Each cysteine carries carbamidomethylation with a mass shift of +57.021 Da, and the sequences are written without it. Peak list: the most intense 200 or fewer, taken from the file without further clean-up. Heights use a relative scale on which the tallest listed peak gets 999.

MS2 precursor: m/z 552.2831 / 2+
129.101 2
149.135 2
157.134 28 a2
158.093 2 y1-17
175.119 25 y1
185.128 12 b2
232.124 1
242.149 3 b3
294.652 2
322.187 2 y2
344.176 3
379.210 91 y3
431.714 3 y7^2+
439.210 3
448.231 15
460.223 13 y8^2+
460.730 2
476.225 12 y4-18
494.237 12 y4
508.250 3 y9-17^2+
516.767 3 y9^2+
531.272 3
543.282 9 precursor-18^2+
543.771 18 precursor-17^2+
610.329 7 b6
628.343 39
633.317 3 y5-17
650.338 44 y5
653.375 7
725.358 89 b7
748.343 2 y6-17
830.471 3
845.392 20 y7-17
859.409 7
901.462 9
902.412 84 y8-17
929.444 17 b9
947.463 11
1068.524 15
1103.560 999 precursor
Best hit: ALGPDRN[+0.9840]GFR, probability 99%
Modified residues: deamidation on N7
Elemental formula: C47H74N16O15
Mass error: -0.3 ppm
Intensity explained: 92%
Bond coverage: 8 of 9
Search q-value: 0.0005
Measured neutral mass: 1102.552 Da

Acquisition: The study's record names Spodoptera frugiperda and Trichoplusia ni. Sample details: strain: High Five; material: cells; extract: tryptic peptides, high pH reversed-phase prefractionated; method: MaxQuant Andromeda peak list, HCD FTMS. Proteins were proteolysed with trypsin. Fragment peaks have been charge-reduced to 1+ wherever their charge could be determined.